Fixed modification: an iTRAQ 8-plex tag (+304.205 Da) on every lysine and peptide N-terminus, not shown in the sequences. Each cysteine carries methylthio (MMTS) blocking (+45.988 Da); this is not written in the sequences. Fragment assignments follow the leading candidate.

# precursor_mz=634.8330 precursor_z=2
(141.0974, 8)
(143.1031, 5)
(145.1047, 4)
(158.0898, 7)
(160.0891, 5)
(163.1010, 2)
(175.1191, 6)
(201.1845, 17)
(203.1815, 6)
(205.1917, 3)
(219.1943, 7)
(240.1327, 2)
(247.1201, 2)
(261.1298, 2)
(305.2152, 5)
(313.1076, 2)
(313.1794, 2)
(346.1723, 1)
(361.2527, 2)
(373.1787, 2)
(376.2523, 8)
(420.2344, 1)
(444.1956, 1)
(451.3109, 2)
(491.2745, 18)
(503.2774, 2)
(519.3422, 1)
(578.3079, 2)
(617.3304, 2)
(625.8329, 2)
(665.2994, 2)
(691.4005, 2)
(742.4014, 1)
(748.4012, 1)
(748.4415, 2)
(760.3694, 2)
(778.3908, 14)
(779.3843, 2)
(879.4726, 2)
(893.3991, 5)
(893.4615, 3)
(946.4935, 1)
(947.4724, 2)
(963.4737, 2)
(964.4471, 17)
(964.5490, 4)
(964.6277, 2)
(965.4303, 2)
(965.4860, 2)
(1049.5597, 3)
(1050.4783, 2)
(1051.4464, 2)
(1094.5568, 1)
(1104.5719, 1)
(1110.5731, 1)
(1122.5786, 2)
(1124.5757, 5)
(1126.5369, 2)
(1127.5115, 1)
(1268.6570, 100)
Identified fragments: 175.1191 (y1), 261.1298 (y5++), 665.2994 (y7), 778.3908 (y8), 893.3991 (y9), 376.2523 (b1), 491.2745 (b2), 691.4005 (b4), 748.4012 (b5), 1094.5568 (b9), 158.0898 (y1-NH3), 373.1787 (y4-NH3), 760.3694 (y8-H2O), 625.8329 (prec-H2O++), 1268.6570 (prec), 305.2152 (intact tag)
Proposed peptide: ADLSGMSGAR
Confidence: 99%
Precursor error: +1.3 ppm | Protein's organism: Homo sapiens

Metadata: The biological source of the sample is Homo sapiens. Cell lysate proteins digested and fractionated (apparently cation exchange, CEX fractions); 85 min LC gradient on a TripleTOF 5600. Sample details: strain: Calu-3; material: cells. Digest: trypsin. The instrument was TripleTOF 5600.